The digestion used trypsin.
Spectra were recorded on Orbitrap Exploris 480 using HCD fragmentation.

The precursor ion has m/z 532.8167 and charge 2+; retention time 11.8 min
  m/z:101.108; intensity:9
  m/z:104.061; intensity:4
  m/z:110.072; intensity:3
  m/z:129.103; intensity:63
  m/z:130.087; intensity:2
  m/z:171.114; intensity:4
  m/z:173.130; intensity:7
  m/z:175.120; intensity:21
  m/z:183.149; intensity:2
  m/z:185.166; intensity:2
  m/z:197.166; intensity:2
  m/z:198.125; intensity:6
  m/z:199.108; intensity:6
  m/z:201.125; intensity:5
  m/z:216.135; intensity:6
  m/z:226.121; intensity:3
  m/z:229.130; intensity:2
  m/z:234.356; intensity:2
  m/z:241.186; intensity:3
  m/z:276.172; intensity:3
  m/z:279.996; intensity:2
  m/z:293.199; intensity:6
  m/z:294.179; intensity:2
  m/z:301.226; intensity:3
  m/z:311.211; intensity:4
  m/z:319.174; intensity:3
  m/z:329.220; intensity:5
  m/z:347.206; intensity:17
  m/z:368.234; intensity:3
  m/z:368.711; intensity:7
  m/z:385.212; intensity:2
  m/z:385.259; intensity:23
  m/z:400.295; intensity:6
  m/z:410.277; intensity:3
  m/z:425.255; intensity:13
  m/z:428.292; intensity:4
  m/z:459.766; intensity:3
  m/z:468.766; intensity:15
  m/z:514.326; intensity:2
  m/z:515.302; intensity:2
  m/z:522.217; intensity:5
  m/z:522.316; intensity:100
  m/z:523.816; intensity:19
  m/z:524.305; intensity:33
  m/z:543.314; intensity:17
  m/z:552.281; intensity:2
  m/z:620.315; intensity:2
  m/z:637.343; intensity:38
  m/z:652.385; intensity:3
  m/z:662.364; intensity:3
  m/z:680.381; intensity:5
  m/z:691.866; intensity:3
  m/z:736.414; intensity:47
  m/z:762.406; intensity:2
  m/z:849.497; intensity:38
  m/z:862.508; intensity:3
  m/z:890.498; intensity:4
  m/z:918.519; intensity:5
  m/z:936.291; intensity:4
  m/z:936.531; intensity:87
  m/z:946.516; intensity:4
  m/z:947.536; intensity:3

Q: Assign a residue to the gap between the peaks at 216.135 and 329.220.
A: The residue mass of leucine or isoleucine (L/I) is 113.084, which matches the gap of 113.085.

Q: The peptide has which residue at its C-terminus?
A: Arginine [R].

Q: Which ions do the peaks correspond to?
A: y1 +R (175.12), y3 +PL (385.26), y4 +H (522.32), y5 +D (637.34), y5++ (319.17), y6 +V (736.41), y6++ (368.71), y7 +I (849.50), y7++ (425.26), y8 +S (936.53), y8++ (468.77), b2 +KS (216.14), b3 +I (329.22), b4 +V (428.29), b5 +D (543.31), b6 +H (680.38), y3-NH3 (368.23), y5-NH3 (620.32), y8-H2O (918.52), y8-H2O++ (459.77), b2-H2O (198.13), b2-NH3 (199.11), b3-H2O (311.21), b4-H2O (410.28), b6-H2O (662.36), a1 (101.11), a3 (301.23), a4 (400.30), a6 (652.39), p-H2O++ (523.82), p-NH3++ (524.31), int. SI-CO (173.13), int. SI (201.13), H immonium (110.07)

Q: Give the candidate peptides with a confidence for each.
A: KSIVDHPLR 0.99

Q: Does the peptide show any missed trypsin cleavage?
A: Yes, 1; the enzyme did not cut after K1.

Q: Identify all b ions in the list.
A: b2, b3, b4, b5 and b6.

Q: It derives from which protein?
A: Fumarate hydratase subunit alpha (SAMN02745219_00424, A0A1M6BKT2, Desulfofundulus thermosubterraneus), residues 108 to 116.